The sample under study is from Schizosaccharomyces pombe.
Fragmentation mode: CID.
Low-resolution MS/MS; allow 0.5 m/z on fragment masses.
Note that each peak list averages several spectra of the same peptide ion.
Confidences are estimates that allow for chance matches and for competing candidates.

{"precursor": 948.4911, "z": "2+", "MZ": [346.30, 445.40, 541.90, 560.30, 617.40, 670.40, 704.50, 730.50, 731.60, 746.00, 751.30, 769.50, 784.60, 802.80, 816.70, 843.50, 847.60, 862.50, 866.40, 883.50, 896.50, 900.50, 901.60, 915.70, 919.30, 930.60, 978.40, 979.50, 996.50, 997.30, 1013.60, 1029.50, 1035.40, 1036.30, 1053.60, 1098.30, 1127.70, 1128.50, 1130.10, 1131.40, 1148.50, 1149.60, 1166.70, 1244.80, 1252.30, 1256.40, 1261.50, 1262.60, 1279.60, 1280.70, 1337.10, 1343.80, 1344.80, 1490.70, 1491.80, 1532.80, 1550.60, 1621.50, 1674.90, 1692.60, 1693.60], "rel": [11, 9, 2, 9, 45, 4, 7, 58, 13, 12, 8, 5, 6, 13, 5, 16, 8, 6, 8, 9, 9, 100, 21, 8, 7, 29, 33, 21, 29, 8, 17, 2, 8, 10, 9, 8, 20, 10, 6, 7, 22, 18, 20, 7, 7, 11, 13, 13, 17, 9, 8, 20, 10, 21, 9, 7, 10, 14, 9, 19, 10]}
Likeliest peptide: EYIFSENIGILGDVAAGK, high, 99%
Elemental formula: C86H134N20O28
Theoretical neutral mass: 1894.9676 Da
Matched intensity: 72%
Bonds covered: 12 of 17
Interpreted peaks: 346.30 is y4 | 445.40 is y5 | 560.30 is y6 | 617.40 is y7 | 730.50 is y8 | 731.60 is y8 13C | 746.00 is y15^2 | 751.30 is b6-H2O | 769.50 is b6 | 802.80 is y16^2 | 843.50 is y9 | 866.40 is b7-NH3 | 883.50 is b7 or y10-NH3 | 900.50 is y10 | 901.60 is y10 13C | 978.40 is b8-H2O | 996.50 is b8 | 1013.60 is y11 | 1035.40 is b9-H2O | 1053.60 is b9 | 1127.70 is y12 | 1128.50 is y12 13C | 1148.50 is b10-H2O | 1166.70 is b10 | 1261.50 is b11-H2O | 1262.60 is b11-NH3 | 1279.60 is b11 | 1280.70 is b11 13C | 1343.80 is y14 | 1344.80 is y14 13C | 1490.70 is y15 | 1491.80 is y15 13C | 1532.80 is b14-H2O | 1550.60 is b14 | 1674.90 is b16-H2O